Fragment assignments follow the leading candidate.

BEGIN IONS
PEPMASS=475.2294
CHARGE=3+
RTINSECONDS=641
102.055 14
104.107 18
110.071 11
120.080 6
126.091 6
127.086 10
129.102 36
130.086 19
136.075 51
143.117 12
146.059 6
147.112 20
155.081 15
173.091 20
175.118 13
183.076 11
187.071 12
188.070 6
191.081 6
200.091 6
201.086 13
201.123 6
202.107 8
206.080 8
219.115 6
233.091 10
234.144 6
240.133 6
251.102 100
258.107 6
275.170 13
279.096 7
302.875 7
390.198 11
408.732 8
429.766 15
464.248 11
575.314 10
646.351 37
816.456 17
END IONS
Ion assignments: 102.06 (immonium E) | 129.10 (y1-H2O) | 130.09 (y1-NH3) | 136.08 (immonium Y) | 147.11 (y1) | 173.09 (internal-EA-CO) | 183.08 (internal-EA-H2O) | 187.07 (internal-EG) | 201.09 (internal-EA) | 201.12 (y2-NH3) | 251.10 (a2) | 258.11 (internal-AEG) | 275.17 (y3) | 279.10 (b2) | 390.20 (y4) | 408.73 (y8(2+)) | 464.25 (y9-H2O(2+)) | 575.31 (y5) | 646.35 (y6) | 816.46 (y8)
Best match: DYEAEGIAK(cam)DGAK (0.90)
Formula: C60H94N16O24
Error: +2.6 ppm
Intensity explained: 70%
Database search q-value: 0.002
Species: Mus musculus
Neutral mass: 1422.666 Da
Residues the ladder does not order: D1-Y2, E3-E5, G6-I7, G11-A12

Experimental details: The analysed material came from Mus musculus. Recorded for this sample: treatment: anti-MCCA antibody pull-down. Enzymatic digestion was performed using trypsin. How were the spectra acquired? On Q Exactive, using HCD.